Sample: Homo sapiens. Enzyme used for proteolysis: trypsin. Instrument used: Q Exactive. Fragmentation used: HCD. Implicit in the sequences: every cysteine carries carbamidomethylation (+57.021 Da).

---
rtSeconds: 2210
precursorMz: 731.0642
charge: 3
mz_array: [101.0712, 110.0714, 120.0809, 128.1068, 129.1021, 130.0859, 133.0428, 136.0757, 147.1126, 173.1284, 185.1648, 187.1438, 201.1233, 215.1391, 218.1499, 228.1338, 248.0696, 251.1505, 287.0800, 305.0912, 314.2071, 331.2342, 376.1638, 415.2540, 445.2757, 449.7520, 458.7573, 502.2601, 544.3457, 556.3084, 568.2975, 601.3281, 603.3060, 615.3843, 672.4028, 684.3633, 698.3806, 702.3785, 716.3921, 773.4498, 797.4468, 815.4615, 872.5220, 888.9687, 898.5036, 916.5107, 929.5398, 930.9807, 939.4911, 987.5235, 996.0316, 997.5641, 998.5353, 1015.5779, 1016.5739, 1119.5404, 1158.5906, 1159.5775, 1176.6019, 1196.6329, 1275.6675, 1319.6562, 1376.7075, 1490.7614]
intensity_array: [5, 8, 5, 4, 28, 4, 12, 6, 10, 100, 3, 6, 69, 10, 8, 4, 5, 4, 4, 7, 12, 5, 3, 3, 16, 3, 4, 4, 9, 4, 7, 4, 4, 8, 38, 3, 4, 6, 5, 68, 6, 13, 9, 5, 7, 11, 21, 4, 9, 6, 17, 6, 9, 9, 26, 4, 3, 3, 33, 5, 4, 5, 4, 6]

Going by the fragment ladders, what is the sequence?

Precursor m/z = 731.0642, charge = 3+, neutral mass = 2190.171 Da.

y ladder as read from the C-terminus, with water plus a proton (19.018) as the base:
y1 147.1126: +128.0948 = K
y2 218.1499: +71.0373 = A
y3 331.2342: +113.0843 = L/I
y4 445.2757: +114.0415 = N
y5 544.3457: +99.0700 = V
y6 615.3843: +71.0386 = A
y7 672.4028: +57.0185 = G
y8 773.4498: +101.0470 = T
y9 872.5220: +99.0722 = V
y10 929.5398: +57.0178 = G
y11 1016.5739: +87.0341 = S
y12 1176.6019: +160.0280 = C(+57.02)
y13 1275.6675: +99.0656 = V
y14 1376.7075: +101.0400 = T
y15 1490.7614: +114.0539 = N
Going from the last y ion to the whole peptide (MH+): 700.42 = a gap of unknown composition

Here is the b series, read from the N-terminus and starting from a proton (1.007):
b2 201.1233: +200.1160 = a gap that may be L/I + S, or T + V (this step gives no order)
b3 314.2071: +113.0838 = L/I
b4 415.2540: +101.0469 = T
b? 815.4615: +400.2075 = a gap of unknown composition
b? 916.5107: +101.0492 = T
b? 1015.5779: +99.0672 = V
b? 1319.6562: +304.0783 = a gap of unknown composition

From b 415.2540, y 1490.7614 and the neutral mass: 286.17 = a gap of unknown composition

Result: [gap 200.1160]LT[gap 286.17]NTVCSGVTGAVNLAK, incomplete where a mass is shown. Any L could be I.

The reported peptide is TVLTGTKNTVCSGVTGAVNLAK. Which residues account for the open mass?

200.1160 = TV (calculated 200.116)
286.17 = GTK (calculated 286.164)
Calculated mass 2190.168 Da; observed 2190.171 Da.

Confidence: 99%
Interpreted peaks: 173.1284 [a2+] | 201.1233 [b2+] | 773.4498 [y8+] | 672.4028 [y7+] | 1176.6019 [y12+] | 129.1021 [y1-H2O+] | 1016.5739 [y11+] | 929.5398 [y10+] | 996.0316 [y20++] | 445.2757 [y4+] | 815.4615 [b8+] | 314.2071 [b3+] | 133.0428 [imm C(cam)] | 916.5107 [b9+] | 215.1391 [LT internal] | 147.1126 [y1+] | 1015.5779 [b10+] | 872.5220 [y9+] | 544.3457 [y5+] | 939.4911 [y19++] | 218.1499 [y2+] | 615.3843 [y6+] | 305.0912 [CSG internal] | 898.5036 [b9-H2O+] | 997.5641 [b10-H2O+] | 1490.7614 [y15+] | 797.4468 [b8-H2O+] | 187.1438 [LT-CO internal] | 987.5235 [b20++] | 1319.6562 [b13+] | 888.9687 [y18++] | 331.2342 [y3+] | 248.0696 [CS internal] | 287.0800 [CSG-H2O internal] | 228.1338 [NL internal] | 1376.7075 [y14+] | 130.0859 [y1-NH3+] | 458.7573 [b9++] | 1275.6675 [y13+] | 930.9807 [b19++] | 1159.5775 [y12-NH3+] | 1158.5906 [b11-NH3+] | 415.2540 [b4+] | 449.7520 [b9-H2O++]